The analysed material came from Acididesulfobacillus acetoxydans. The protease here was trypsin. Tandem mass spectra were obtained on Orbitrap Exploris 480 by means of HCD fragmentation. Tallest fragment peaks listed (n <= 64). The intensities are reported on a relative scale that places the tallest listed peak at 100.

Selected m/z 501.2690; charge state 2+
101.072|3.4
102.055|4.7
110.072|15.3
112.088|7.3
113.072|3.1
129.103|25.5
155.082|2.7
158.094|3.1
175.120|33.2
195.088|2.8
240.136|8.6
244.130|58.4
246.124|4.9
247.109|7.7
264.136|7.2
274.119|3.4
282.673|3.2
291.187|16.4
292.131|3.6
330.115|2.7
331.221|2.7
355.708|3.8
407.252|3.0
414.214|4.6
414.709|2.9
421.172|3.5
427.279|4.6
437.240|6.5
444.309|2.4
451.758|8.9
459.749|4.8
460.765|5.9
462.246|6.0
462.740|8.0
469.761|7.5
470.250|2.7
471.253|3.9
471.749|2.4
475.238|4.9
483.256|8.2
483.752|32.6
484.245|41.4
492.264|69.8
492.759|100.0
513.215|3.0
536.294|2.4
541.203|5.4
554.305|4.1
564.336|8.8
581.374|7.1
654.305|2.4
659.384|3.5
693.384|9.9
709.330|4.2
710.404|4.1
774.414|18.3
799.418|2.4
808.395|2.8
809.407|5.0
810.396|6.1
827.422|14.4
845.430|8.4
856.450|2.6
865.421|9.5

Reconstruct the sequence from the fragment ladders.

The precursor at m/z 501.2690, charge 2+, has a neutral mass of 1000.523 Da.

y series, reading in from the C-terminus, initial value water plus a proton (19.018):
y1 175.120: +156.102 = R
y2 331.221: +156.101 = R
y3 444.309: +113.088 = L/I
y4 581.374: +137.065 = H
y5 710.404: +129.030 = E
The whole peptide (MH+) lies 291.13 above the last y ion, matching a mass that would fit Q + Y

b series, read from the N-terminus, beginning at a proton (1.007):
b2 292.131: +291.124 = a mass that would fit Q + Y
b3 421.172: +129.041 = E
b(n) 827.422: +406.250 = a gap of unknown composition
Final b -> MH+ less water: 156.10 = R

The steps fix [gap 291.124]EHLRR, where a mass stands for residues that they leave open. L = Leu or Ile.

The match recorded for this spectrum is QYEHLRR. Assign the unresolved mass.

QY weighs 291.122, for the gap of 291.124.
Total: 1000.520 Da calculated, 1000.523 Da from the precursor.

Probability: 99%
Matched peaks: precursor-NH3 2+ = 492.759 | precursor-H2O 2+ = 492.264 | y1 = 175.120 | y4 2+ = 291.187 | imm H = 110.072 | b6 = 827.422 | y5-NH3 = 693.384 | y4-NH3 = 564.336 | imm R-NH3 = 112.088 | a2 = 264.136 | y4 = 581.374 | y6 2+ = 437.240 | b6-NH3 = 810.396 | b4-NH3 = 541.203 | b6-H2O = 809.407 | imm E = 102.055 | y3-NH3 = 427.279 | b6 2+ = 414.214 | y5 = 710.404 | y5 2+ = 355.708 | b2 = 292.131 | b3 = 421.172 | b2-H2O = 274.119 | a1 = 101.072 | y4-NH3 2+ = 282.673 | y1-NH3 = 158.094 | internal HLR = 407.252 | y2 = 331.221 | y6-NH3 = 856.450 | y3 = 444.309 | internal EHLR = 536.294